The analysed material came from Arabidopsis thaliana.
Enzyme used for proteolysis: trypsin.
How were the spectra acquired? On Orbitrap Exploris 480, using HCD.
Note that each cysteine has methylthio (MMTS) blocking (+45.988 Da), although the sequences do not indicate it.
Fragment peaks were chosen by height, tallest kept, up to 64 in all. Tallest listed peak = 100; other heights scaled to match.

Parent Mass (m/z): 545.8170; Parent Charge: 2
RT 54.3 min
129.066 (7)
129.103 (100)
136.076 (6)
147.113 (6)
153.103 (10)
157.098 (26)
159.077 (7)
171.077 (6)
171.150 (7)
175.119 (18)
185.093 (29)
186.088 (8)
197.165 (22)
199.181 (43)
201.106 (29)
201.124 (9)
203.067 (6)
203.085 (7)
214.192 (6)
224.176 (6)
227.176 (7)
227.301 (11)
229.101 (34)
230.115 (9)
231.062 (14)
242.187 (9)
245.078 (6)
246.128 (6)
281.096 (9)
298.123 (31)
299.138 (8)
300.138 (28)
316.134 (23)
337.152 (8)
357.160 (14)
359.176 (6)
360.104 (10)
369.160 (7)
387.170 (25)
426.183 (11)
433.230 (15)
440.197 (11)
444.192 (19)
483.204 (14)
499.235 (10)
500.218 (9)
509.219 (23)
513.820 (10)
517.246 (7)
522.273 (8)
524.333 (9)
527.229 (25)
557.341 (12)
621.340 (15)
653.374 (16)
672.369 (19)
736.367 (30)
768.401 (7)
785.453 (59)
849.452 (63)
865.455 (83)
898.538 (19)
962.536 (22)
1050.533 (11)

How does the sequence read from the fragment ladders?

For the precursor at m/z 545.8170 in charge state 2+, the neutral mass is 1089.619 Da.

y series, C-terminal end first, starting from the mass of water plus a proton (19.018):
y1 175.119: +156.101 = R
y ion 522.273: +347.154 = a stretch of undetermined residues
y ion 621.340: +99.067 = V
y ion 736.367: +115.027 = D
y ion 849.452: +113.085 = L/I
y ion 962.536: +113.084 = L/I
Final y -> MH+: 128.09 = K

That gives KLLDV<gap 347.154>R; these steps do not settle the rest. I and L are not distinguished.

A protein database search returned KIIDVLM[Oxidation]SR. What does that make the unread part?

The gap of 347.154 is LM[Oxidation]S, calculated 347.151.
Total: 1089.622 Da calculated, 1089.619 Da from the precursor.

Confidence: very high, 99%
Matched peaks: 175.119 is y1, 214.192 is a2, 224.176 is b2-H2O, 242.187 is b2, 513.820 is parent-CH4SO²⁺, 522.273 is y4, 557.341 is y5-CH4SO, 621.340 is y5, 672.369 is y6-CH4SO, 736.367 is y6, 785.453 is y7-CH4SO, 849.452 is y7, 898.538 is y8-CH4SO, 962.536 is y8